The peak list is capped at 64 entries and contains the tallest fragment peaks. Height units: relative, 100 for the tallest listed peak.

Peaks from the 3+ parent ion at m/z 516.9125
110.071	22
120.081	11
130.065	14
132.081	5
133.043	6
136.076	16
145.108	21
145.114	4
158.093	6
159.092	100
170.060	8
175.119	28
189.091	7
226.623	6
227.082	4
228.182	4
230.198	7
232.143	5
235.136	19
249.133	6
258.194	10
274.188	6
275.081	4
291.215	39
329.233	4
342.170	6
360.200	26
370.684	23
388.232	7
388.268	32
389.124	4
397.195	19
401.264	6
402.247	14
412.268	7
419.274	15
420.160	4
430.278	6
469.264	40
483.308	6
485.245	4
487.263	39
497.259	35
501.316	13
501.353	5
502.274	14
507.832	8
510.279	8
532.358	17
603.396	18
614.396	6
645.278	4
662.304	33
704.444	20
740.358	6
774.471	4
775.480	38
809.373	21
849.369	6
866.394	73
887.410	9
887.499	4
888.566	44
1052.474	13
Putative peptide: (+144.10)-SQHWGFC(+57.02)NNVR, probability 0.99
Molecular formula: C64[13C]3H97N22[15N]O18S; Intensity explained: 52%; Cleavages seen: 10 of 10; Taxon: Mus musculus; Residues the ladder does not order: none
Annotation: 175.12 -> y1 +R, 274.19 -> y2 +V, 388.23 -> y3 +N, 502.27 -> y4 +N, 662.30 -> y5 +C(+57.02), 809.37 -> y6 +F, 866.39 -> y7 +G, 1052.47 -> y8 +W, 232.14 -> b1 +(+144.10)-S, 360.20 -> b2 +Q, 497.26 -> b3 +H, 249.13 -> b3++, 342.17 -> b4++ +W, 740.36 -> b5 +G, 370.68 -> b5++, 158.09 -> y1-NH3, 485.25 -> y4-NH3, 645.28 -> y5-NH3, 849.37 -> y7-NH3, 469.26 -> a3, 275.08 -> int(C(+57.02)N), 389.12 -> int(C(+57.02)NN), 110.07 -> immonium H, 120.08 -> immonium F, 133.04 -> immonium C(cam), 159.09 -> immonium W, 145.11 -> tag ion

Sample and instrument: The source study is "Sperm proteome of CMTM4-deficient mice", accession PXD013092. Organism(s): Mus musculus. The sample: material: sperm; itraq mix: Cmtm4 knockout and wild type. Digested with trypsin. Recorded on Q Exactive.